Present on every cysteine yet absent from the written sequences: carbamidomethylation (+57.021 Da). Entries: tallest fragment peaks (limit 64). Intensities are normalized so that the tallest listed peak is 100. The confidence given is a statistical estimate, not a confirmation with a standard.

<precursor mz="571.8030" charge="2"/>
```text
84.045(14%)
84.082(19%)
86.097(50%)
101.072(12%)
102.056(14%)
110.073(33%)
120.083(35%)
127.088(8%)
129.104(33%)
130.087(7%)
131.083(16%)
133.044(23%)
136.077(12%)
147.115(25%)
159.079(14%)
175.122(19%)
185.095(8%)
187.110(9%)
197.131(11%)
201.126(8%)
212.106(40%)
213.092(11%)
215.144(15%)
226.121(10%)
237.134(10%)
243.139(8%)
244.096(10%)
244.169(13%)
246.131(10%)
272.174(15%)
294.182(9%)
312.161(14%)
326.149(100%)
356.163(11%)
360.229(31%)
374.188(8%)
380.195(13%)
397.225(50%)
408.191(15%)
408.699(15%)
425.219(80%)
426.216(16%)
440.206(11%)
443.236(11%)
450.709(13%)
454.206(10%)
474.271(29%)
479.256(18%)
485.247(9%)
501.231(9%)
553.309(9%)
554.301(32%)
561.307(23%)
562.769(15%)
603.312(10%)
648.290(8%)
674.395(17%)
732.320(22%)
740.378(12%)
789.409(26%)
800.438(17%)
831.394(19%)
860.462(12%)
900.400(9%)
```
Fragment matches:
- 175.122: y1 +R
- 474.271: y4 +GEL
- 561.307: y5 +S
- 674.395: y6 +L
- 789.409: y7 +D
- 860.462: y8 +A
- 479.256: y9 2+ +P
- 101.072: a2
- 84.045: immonium E-H2O
- 86.097: immonium L/I
- 102.056: immonium E
Shortlist:
- AGGPADLSGELR - 95%
Modified residues: none | Elemental formula: C47H79N15O18 | Monoisotopic mass: 1141.5728 Da | Mass error: +16.3 ppm | Bonds covered: 7 of 11 | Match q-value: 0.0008 | Termini: one end was not made by the enzyme | Order not shown by the fragments: A1-G3, G9-L11

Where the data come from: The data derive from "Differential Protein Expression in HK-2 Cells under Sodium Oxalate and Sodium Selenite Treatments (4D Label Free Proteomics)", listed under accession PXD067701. The sample under study is from Homo sapiens. Sample details: strain: HK-2; material: cells. The proteins underwent trypsin digestion. Setup: Q Exactive, HCD.